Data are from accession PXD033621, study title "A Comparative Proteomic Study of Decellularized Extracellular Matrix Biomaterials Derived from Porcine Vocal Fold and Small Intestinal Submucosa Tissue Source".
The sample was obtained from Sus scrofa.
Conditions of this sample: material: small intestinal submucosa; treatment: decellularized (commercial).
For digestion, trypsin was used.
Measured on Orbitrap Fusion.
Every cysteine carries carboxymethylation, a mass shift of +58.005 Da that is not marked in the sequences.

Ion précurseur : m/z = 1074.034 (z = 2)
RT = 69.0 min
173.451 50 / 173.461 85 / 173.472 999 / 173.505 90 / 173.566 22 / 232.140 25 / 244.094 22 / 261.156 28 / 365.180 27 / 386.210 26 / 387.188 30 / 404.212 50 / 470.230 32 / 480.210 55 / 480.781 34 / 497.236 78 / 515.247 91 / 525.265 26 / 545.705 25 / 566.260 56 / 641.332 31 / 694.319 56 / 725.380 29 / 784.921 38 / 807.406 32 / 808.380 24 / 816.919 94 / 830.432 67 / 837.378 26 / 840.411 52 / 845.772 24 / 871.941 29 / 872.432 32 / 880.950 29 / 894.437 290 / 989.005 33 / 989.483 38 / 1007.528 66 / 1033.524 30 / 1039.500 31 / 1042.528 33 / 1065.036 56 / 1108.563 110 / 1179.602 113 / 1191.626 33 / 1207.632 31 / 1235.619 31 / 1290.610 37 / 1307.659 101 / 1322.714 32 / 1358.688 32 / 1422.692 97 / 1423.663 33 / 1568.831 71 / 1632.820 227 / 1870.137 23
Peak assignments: 894.437 is y8+, 1632.820 is y15+, 1179.602 is y11+, 1108.563 is y10+, 1307.659 is y12+, 1422.692 is y13+, 816.919 is y15++, 515.247 is b5+, 497.236 is b5-H2O+, 1568.831 is y15-CH4SO+, 830.432 is y8-CH4SO+, 1007.528 is y9+, 694.319 is y6+, 566.260 is y5+, 1065.036 is prec-H2O++, 840.411 is b8+, 784.921 is y15-CH4SO++, 807.406 is y7+, 1358.688 is y13-CH4SO+, 872.432 is y16-NH3++, 1039.500 is b10+, 1235.619 is b12-H2O+, 387.188 is b4+, 871.941 is y16-H2O++, 880.950 is y16++, 725.380 is b7+, 261.156 is y2+, 525.265 is PLDQA internal, 244.094 is DQ internal
Likeliest peptide: LGTDQPLDQATISLQM[Oxidation]GTNK
How sure: 99%
Competing matches: none found
PTMs: oxidation on M16
Chemical formula: C89H151N25O34S
Matched intensity: 51%
Bond coverage: 12 of 19
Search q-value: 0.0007
Stretches of unproven order: L1-D4, P6-L7, M16-T18, N19-K20